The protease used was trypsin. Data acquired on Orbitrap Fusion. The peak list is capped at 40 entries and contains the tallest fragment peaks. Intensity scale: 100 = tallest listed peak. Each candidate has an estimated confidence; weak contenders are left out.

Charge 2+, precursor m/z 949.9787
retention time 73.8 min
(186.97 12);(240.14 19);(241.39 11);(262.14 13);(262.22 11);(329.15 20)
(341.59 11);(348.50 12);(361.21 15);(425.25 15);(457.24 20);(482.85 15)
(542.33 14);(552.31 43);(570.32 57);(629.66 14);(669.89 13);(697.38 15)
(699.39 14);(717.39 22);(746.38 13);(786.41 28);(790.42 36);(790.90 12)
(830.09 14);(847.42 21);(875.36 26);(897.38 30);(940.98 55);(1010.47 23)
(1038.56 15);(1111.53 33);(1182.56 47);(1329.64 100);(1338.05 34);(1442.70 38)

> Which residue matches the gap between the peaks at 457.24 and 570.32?
The gap is 113.08, which matches leucine or isoleucine (L/I), residue mass 113.08.

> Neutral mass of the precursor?
First m/z − 1.00728, then × 2: 1897.943 Da.

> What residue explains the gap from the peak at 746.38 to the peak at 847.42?
A residue mass of 101.05, that of threonine (T), matches the observed gap of 101.04.

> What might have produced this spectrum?
#1 EAQKIFATYTQEQVDK (confident, 99%)

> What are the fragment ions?
y2+ = 262.14 | y3+ = 361.21 | y6+ = 746.38 | y7+ = 847.42 | y8+ = 1010.47 | y9+ = 1111.53 | y10+ = 1182.56 | y11+ = 1329.64 | y12+ = 1442.70 | b3+ = 329.15 | b4+ = 457.24 | b5+ = 570.32 | b6+ = 717.39 | b5-H2O+ = 552.31 | b6-H2O+ = 699.39 | a5+ = 542.33 | parent-H2O++ = 940.98